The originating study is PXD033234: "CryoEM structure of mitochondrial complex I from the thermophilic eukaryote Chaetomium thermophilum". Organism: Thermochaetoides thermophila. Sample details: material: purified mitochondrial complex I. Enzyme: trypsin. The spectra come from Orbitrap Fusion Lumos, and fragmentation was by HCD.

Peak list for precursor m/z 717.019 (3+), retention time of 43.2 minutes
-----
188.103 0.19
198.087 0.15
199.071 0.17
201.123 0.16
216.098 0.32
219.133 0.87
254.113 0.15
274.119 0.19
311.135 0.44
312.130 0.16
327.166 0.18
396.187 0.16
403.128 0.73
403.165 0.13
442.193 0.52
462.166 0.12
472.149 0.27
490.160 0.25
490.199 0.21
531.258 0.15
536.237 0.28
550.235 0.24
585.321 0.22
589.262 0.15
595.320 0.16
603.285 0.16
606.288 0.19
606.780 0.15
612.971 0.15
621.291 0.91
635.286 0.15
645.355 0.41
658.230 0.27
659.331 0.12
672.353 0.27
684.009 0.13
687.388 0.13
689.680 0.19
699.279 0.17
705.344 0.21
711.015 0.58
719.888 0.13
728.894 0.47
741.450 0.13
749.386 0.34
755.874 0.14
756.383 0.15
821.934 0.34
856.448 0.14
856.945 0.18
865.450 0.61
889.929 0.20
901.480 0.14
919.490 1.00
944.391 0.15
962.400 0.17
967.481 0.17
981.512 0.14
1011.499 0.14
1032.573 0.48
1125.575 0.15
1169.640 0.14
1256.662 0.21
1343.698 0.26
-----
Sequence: QSGM[+15.9949]SWLSSHLGLKPSSMSL, 99%
Modifications: oxidation on M4
Elemental formula: C92H149N25O30S2
Monoisotopic mass: 2148.0344 Da
Stretches of unproven order: Q1-S2, G3-M4, G12-L13, P15-M18, S19-L20
Matched peaks: 188.103 a(2), 198.087 b(2)-H2O, 199.071 b(2)-NH3, 201.123 y(2)-H2O, 216.098 b(2), 219.133 y(2), 274.119 int(SW), 312.130 int(SSH), 403.128 b(4)-NH3, 403.165 int(PSSM), 490.160 b(5)-NH3, 490.199 int(PSSMS), 550.235 b(10)-H2O++, 585.321 y(11)++, 603.285 y(6)-H2O, 606.780 b(11)-H2O++, 621.291 y(6), 635.286 b(12)-H2O++, 672.353 y(13)++, 711.015 precursor-H2O+++, 719.888 y(14)-H2O++, 728.894 y(14)++, 749.386 y(7), 755.874 b(14)-H2O++, 821.934 y(15)++, 856.448 y(16)-H2O++, 856.945 y(16)-H2O++ M+1, 865.450 y(16)++, 901.480 y(9)-H2O, 919.490 y(9), 962.400 b(9)-H2O, 967.481 y(18)++, 1032.573 y(10), 1169.640 y(11), 1256.662 y(12), 1343.698 y(13)